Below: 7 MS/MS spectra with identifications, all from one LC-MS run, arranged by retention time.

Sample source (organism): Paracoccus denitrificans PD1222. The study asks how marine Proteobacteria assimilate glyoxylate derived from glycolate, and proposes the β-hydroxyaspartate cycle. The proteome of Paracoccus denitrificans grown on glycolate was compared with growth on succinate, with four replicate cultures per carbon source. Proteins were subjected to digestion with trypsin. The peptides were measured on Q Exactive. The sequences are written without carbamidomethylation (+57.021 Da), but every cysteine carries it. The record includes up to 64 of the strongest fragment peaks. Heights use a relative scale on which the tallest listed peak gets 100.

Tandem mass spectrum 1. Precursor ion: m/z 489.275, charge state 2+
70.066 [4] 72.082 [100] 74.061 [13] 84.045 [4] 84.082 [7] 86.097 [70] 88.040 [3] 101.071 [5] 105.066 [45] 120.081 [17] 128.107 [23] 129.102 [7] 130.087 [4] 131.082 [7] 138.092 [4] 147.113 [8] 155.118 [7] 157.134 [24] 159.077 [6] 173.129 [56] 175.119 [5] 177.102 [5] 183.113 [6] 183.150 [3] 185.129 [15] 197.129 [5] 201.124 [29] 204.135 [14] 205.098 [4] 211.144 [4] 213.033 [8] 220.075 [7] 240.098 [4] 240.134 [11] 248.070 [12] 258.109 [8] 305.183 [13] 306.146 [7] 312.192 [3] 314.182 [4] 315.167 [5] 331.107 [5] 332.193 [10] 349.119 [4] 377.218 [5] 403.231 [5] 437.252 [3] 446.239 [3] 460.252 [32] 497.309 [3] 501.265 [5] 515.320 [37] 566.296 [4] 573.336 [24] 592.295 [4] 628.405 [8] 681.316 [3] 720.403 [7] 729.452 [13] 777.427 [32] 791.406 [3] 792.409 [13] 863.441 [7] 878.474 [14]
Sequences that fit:
1. VTGFLGAQGK [0.90]
Explained intensity: 62%; Neutral mass: 976.535 Da
What each peak is:
70.066 [4][?] 72.082 [100][immonium V] 74.061 [13][immonium T] 84.045 [4][immonium Q-NH3] 84.082 [7][immonium K-NH3] 86.097 [70][immonium L/I] 88.040 [3][?] 101.071 [5][immonium Q] 105.066 [45][?] 120.081 [17][immonium F] 128.107 [23][?] 129.102 [7][y1-H2O] 130.087 [4][y1-NH3] 131.082 [7][int TG-CO] 138.092 [4][?] 147.113 [8][y1] 155.118 [7][?] 157.134 [24][?] 159.077 [6][int TG] 173.129 [56][a2] 175.119 [5][?] 177.102 [5][int GF-CO] 183.113 [6][b2-H2O] 183.150 [3][?] 185.129 [15][?] 197.129 [5][?] 201.124 [29][b2] 204.135 [14][y2] 205.098 [4][int GF] 211.144 [4][?] 213.033 [8][?] 220.075 [7][?] 240.098 [4][?] 240.134 [11][b3-H2O] 248.070 [12][?] 258.109 [8][?] 305.183 [13][?] 306.146 [7][int TGF] 312.192 [3][?] 314.182 [4][y3-H2O] 315.167 [5][y3-NH3] 331.107 [5][?] 332.193 [10][y3] 349.119 [4][?] 377.218 [5][?] 403.231 [5][y4] 437.252 [3][?] 446.239 [3][?] 460.252 [32][y5] 497.309 [3][?] 501.265 [5][?] 515.320 [37][?] 566.296 [4][?] 573.336 [24][y6] 592.295 [4][?] 628.405 [8][?] 681.316 [3][?] 720.403 [7][y7] 729.452 [13][?] 777.427 [32][y8] 791.406 [3][?] 792.409 [13][?] 863.441 [7][?] 878.474 [14][y9]
Likely also present: KGDTVVDADEYVR (3+, m/z 489.58): 175.12 = y1; 437.25 = y3; 501.27 = b5; 566.30 = y4; 681.32 = y5

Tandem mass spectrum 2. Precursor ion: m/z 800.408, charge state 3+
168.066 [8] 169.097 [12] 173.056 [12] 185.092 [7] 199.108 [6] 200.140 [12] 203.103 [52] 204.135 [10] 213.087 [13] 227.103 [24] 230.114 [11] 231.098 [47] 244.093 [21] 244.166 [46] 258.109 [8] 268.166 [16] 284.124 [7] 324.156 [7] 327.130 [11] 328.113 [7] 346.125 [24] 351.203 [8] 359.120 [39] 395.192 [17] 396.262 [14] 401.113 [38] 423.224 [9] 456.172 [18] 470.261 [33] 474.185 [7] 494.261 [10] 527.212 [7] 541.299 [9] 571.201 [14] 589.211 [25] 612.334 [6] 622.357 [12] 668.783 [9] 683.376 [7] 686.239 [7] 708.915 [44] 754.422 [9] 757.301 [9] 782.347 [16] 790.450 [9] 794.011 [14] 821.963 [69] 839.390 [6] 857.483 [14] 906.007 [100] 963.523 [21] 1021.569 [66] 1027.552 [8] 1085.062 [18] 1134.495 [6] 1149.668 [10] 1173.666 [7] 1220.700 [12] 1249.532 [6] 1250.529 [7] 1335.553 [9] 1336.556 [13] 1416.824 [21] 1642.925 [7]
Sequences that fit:
1. TEDGADPAPEPVAKPAVAAAAPEPK [0.90]
Explained intensity: 80%; Neutral mass: 2398.202 Da
What each peak is:
168.066 [8][?] 169.097 [12][int PA] 173.056 [12][int DG] 185.092 [7][?] 199.108 [6][int PE-CO] 200.140 [12][int AK] 203.103 [52][a2] 204.135 [10][?] 213.087 [13][b2-H2O] 227.103 [24][int PE] 230.114 [11][?] 231.098 [47][b2] 244.093 [21][int DGA] 244.166 [46][y2] 258.109 [8][?] 268.166 [16][int PVA] 284.124 [7][int ADP] 324.156 [7][int PEP] 327.130 [11][?] 328.113 [7][b3-H2O] 346.125 [24][b3] 351.203 [8][?] 359.120 [39][int DGAD] 395.192 [17][int PAPE] 396.262 [14][int PVAK] 401.113 [38][?] 423.224 [9][int PEPV] 456.172 [18][b5-H2O] 470.261 [33][y4] 474.185 [7][b5] 494.261 [10][int PEPVA] 527.212 [7][?] 541.299 [9][y5] 571.201 [14][b6-H2O] 589.211 [25][b6] 612.334 [6][y6] 622.357 [12][int PEPVAK] 668.783 [9][?] 683.376 [7][y7] 686.239 [7][?] 708.915 [44][y15 2+] 754.422 [9][?] 757.301 [9][b8] 782.347 [16][?] 790.450 [9][?] 794.011 [14][?] 821.963 [69][y17 2+] 839.390 [6][?] 857.483 [14][y18 2+] 906.007 [100][y19 2+] 963.523 [21][y20 2+] 1021.569 [66][y11] 1027.552 [8][y22 2+] 1085.062 [18][y23 2+] 1134.495 [6][?] 1149.668 [10][y12] 1173.666 [7][?] 1220.700 [12][y13] 1249.532 [6][?] 1250.529 [7][?] 1335.553 [9][?] 1336.556 [13][?] 1416.824 [21][y15] 1642.925 [7][y17]

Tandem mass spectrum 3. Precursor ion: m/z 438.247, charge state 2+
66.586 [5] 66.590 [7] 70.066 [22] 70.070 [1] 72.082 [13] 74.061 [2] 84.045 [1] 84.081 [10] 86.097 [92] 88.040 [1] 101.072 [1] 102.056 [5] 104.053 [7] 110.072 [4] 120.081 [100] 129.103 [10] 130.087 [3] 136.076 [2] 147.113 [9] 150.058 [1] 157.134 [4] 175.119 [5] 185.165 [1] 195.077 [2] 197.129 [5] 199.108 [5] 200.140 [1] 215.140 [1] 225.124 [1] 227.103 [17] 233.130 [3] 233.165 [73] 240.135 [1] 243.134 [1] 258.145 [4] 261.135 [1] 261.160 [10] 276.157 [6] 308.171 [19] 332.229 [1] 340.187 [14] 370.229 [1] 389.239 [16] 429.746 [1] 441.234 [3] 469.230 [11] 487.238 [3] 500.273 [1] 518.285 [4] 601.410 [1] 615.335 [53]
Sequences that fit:
1. FLPELEK [0.85]
Explained intensity: 86%; Protein's organism: Paracoccus denitrificans; Neutral mass: 874.479 Da
What each peak is:
66.586 [5][?] 66.590 [7][?] 70.066 [22][immonium P] 70.070 [1][?] 72.082 [13][?] 74.061 [2][?] 84.045 [1][immonium E-H2O] 84.081 [10][immonium K-NH3] 86.097 [92][immonium L/I] 88.040 [1][?] 101.072 [1][?] 102.056 [5][immonium E] 104.053 [7][?] 110.072 [4][?] 120.081 [100][immonium F] 129.103 [10][y1-H2O] 130.087 [3][y1-NH3] 136.076 [2][?] 147.113 [9][y1] 150.058 [1][?] 157.134 [4][?] 175.119 [5][?] 185.165 [1][?] 195.077 [2][?] 197.129 [5][?] 199.108 [5][int PE-CO] 200.140 [1][?] 215.140 [1][int EL-CO] 225.124 [1][int EL-H2O] 227.103 [17][int PE] 233.130 [3][?] 233.165 [73][a2] 240.135 [1][?] 243.134 [1][int EL] 258.145 [4][y2-H2O] 261.135 [1][?] 261.160 [10][b2] 276.157 [6][y2] 308.171 [19][y5 2+] 332.229 [1][?] 340.187 [14][int LPE] 370.229 [1][?] 389.239 [16][y3] 429.746 [1][?] 441.234 [3][?] 469.230 [11][int PELE] 487.238 [3][?] 500.273 [1][y4-H2O] 518.285 [4][y4] 601.410 [1][?] 615.335 [53][y5]

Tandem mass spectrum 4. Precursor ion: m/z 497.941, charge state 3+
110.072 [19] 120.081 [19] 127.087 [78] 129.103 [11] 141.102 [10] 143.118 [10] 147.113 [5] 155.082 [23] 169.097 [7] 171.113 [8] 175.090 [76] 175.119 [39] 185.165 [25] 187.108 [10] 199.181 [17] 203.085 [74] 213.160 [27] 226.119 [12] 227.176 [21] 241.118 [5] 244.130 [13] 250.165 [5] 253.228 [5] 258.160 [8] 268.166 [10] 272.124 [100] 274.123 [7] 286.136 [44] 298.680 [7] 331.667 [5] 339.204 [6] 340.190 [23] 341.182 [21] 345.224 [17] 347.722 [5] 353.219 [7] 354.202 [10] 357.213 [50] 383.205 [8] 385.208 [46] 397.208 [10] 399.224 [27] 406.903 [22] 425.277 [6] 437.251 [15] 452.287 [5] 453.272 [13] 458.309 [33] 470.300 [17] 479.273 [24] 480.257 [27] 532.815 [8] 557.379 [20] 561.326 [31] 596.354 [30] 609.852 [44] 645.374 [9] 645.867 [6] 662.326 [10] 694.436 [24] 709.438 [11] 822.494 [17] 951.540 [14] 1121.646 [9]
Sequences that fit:
1. AMAPGLEQHVIGIR [0.90]
Explained intensity: 39%; Neutral mass: 1490.801 Da
What each peak is:
110.072 [19][immonium H] 120.081 [19][?] 127.087 [78][?] 129.103 [11][?] 141.102 [10][?] 143.118 [10][?] 147.113 [5][?] 155.082 [23][?] 169.097 [7][?] 171.113 [8][?] 175.090 [76][a2] 175.119 [39][y1] 185.165 [25][?] 187.108 [10][?] 199.181 [17][?] 203.085 [74][b2] 213.160 [27][?] 226.119 [12][int APG] 227.176 [21][?] 241.118 [5][?] 244.130 [13][?] 250.165 [5][?] 253.228 [5][?] 258.160 [8][?] 268.166 [10][int PGL] 272.124 [100][?] 274.123 [7][b3] 286.136 [44][?] 298.680 [7][?] 331.667 [5][?] 339.204 [6][int APGL] 340.190 [23][?] 341.182 [21][?] 345.224 [17][y3] 347.722 [5][y6 2+] 353.219 [7][?] 354.202 [10][?] 357.213 [50][?] 383.205 [8][?] 385.208 [46][?] 397.208 [10][int PGLE] 399.224 [27][?] 406.903 [22][y11 3+] 425.277 [6][?] 437.251 [15][?] 452.287 [5][?] 453.272 [13][?] 458.309 [33][y4] 470.300 [17][?] 479.273 [24][?] 480.257 [27][?] 532.815 [8][y9 2+] 557.379 [20][y5] 561.326 [31][y10 2+] 596.354 [30][?] 609.852 [44][y11 2+] 645.374 [9][y12 2+] 645.867 [6][?] 662.326 [10][int PGLEQH] 694.436 [24][y6] 709.438 [11][?] 822.494 [17][y7] 951.540 [14][y8] 1121.646 [9][y10]

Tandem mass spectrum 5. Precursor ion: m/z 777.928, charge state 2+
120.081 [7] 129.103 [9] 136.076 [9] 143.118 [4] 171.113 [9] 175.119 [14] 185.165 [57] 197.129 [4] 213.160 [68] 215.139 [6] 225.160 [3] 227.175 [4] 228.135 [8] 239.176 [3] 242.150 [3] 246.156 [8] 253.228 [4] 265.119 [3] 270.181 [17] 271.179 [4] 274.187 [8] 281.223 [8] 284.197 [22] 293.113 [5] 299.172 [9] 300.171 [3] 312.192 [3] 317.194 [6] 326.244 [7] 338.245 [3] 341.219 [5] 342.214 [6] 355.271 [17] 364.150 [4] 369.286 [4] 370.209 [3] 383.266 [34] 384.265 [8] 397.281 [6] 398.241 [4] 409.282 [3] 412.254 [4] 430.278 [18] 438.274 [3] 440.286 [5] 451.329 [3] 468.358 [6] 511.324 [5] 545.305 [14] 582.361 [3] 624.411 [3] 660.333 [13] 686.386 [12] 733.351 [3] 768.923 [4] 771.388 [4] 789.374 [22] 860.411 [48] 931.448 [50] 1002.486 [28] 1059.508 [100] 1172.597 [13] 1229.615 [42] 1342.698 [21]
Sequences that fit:
1. VILGLGAAAEDDLAAR [0.90]
Explained intensity: 78%; Neutral mass: 1553.841 Da
What each peak is:
120.081 [7][?] 129.103 [9][?] 136.076 [9][?] 143.118 [4][int LG-CO] 171.113 [9][int LG] 175.119 [14][y1] 185.165 [57][a2] 197.129 [4][?] 213.160 [68][b2] 215.139 [6][?] 225.160 [3][?] 227.175 [4][int IL] 228.135 [8][int GLG] 239.176 [3][?] 242.150 [3][int LGA] 246.156 [8][y2] 253.228 [4][?] 265.119 [3][?] 270.181 [17][?] 271.179 [4][?] 274.187 [8][?] 281.223 [8][?] 284.197 [22][int ILG] 293.113 [5][?] 299.172 [9][int GLGA] 300.171 [3][?] 312.192 [3][?] 317.194 [6][y3] 326.244 [7][b3] 338.245 [3][?] 341.219 [5][int LGLG] 342.214 [6][?] 355.271 [17][a4] 364.150 [4][?] 369.286 [4][?] 370.209 [3][?] 383.266 [34][b4] 384.265 [8][?] 397.281 [6][int ILGL] 398.241 [4][?] 409.282 [3][?] 412.254 [4][?] 430.278 [18][y4] 438.274 [3][?] 440.286 [5][?] 451.329 [3][?] 468.358 [6][?] 511.324 [5][?] 545.305 [14][y5] 582.361 [3][?] 624.411 [3][b7] 660.333 [13][y6] 686.386 [12][?] 733.351 [3][?] 768.923 [4][prec-H2O 2+] 771.388 [4][?] 789.374 [22][y7] 860.411 [48][y8] 931.448 [50][y9] 1002.486 [28][y10] 1059.508 [100][y11] 1172.597 [13][y12] 1229.615 [42][y13] 1342.698 [21][y14]

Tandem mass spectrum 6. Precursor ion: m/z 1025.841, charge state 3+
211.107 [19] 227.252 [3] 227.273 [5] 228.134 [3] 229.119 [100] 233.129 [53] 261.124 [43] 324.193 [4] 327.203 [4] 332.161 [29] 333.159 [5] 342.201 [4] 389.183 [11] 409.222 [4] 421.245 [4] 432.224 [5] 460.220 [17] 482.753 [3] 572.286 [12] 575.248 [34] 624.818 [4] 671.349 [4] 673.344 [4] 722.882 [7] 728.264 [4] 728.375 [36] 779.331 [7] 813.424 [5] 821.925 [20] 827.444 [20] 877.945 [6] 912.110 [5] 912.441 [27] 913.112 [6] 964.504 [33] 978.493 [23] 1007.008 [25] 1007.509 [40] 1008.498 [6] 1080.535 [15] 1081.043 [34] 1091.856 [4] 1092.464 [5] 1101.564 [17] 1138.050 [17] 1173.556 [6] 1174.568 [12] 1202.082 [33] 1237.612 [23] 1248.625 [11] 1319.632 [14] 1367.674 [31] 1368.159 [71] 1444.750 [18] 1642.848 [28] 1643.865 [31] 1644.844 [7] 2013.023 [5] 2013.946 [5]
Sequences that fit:
1. EVIPYAGADFGPSEPTPVFHHVGVYAYR [0.90]
Explained intensity: 82%; Neutral mass: 3074.501 Da
What each peak is:
211.107 [19][b2-H2O] 227.252 [3][?] 227.273 [5][?] 228.134 [3][?] 229.119 [100][b2] 233.129 [53][int PY-CO] 261.124 [43][int PY] 324.193 [4][b3-H2O] 327.203 [4][?] 332.161 [29][int PYA] 333.159 [5][?] 342.201 [4][b3] 389.183 [11][int PYAG] 409.222 [4][y3] 421.245 [4][b4-H2O] 432.224 [5][?] 460.220 [17][int PYAGA] 482.753 [3][y8 2+] 572.286 [12][y4] 575.248 [34][int PYAGAD] 624.818 [4][y10 2+] 671.349 [4][y5] 673.344 [4][b6] 722.882 [7][y12 2+] 728.264 [4][?] 728.375 [36][y6] 779.331 [7][?] 813.424 [5][y14-NH3 2+] 821.925 [20][y14 2+] 827.444 [20][y7] 877.945 [6][y15-NH3 2+] 912.110 [5][y25 3+] 912.441 [27][?] 913.112 [6][?] 964.504 [33][y8] 978.493 [23][y17 2+] 1007.008 [25][y18 2+] 1007.509 [40][y18 2+ 13C] 1008.498 [6][?] 1080.535 [15][y19 2+] 1081.043 [34][y19 2+ 13C] 1091.856 [4][?] 1092.464 [5][?] 1101.564 [17][y9] 1138.050 [17][y20 2+] 1173.556 [6][y21 2+] 1174.568 [12][b22 2+] 1202.082 [33][y22 2+] 1237.612 [23][y23 2+] 1248.625 [11][y10] 1319.632 [14][?] 1367.674 [31][y25 2+] 1368.159 [71][?] 1444.750 [18][y12] 1642.848 [28][y14] 1643.865 [31][y14 13C] 1644.844 [7][?] 2013.023 [5][y18] 2013.946 [5][?]

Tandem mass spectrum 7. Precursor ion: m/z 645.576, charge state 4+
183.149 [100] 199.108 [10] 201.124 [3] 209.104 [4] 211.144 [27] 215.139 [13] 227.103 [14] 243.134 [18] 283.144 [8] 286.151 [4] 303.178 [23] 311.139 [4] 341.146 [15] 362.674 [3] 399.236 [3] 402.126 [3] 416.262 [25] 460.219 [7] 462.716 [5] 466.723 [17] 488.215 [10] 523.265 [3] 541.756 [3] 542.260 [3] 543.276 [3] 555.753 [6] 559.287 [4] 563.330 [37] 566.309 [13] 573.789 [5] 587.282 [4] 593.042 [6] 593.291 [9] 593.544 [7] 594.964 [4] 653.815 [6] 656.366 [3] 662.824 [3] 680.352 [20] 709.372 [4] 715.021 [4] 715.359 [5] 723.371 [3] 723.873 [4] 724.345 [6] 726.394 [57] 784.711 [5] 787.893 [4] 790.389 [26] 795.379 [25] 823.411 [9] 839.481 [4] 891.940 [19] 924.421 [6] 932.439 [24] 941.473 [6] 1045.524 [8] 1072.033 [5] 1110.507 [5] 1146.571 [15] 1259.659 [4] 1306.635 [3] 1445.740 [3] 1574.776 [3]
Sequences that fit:
1. PLPENFVHAEWITLHDNPFFR [0.90]
Explained intensity: 64%; Neutral mass: 2578.275 Da
What each peak is:
183.149 [100][a2] 199.108 [10][int PE-CO] 201.124 [3][?] 209.104 [4][int HA] 211.144 [27][b2] 215.139 [13][int IT] 227.103 [14][int PE] 243.134 [18][?] 283.144 [8][?] 286.151 [4][?] 303.178 [23][?] 311.139 [4][?] 341.146 [15][int PEN] 362.674 [3][?] 399.236 [3][?] 402.126 [3][?] 416.262 [25][?] 460.219 [7][?] 462.716 [5][?] 466.723 [17][y7 2+] 488.215 [10][int PENF] 523.265 [3][y8 2+] 541.756 [3][?] 542.260 [3][?] 543.276 [3][?] 555.753 [6][?] 559.287 [4][?] 563.330 [37][?] 566.309 [13][y4] 573.789 [5][y9 2+] 587.282 [4][int PENFV] 593.042 [6][y19 4+] 593.291 [9][y19 4+ 13C] 593.544 [7][y19 4+ 13C2] 594.964 [4][y14 3+] 653.815 [6][?] 656.366 [3][?] 662.824 [3][?] 680.352 [20][y5] 709.372 [4][?] 715.021 [4][y17 3+] 715.359 [5][y17 3+ 13C] 723.371 [3][y11 2+] 723.873 [4][y11 2+ 13C] 724.345 [6][int PENFVH] 726.394 [57][?] 784.711 [5][?] 787.893 [4][y12 2+] 790.389 [26][y19 3+] 795.379 [25][y6] 823.411 [9][y13 2+] 839.481 [4][?] 891.940 [19][y14 2+] 924.421 [6][?] 932.439 [24][y7] 941.473 [6][y15 2+] 1045.524 [8][y8] 1072.033 [5][y17 2+] 1110.507 [5][?] 1146.571 [15][y9] 1259.659 [4][y10] 1306.635 [3][?] 1445.740 [3][y11] 1574.776 [3][y12]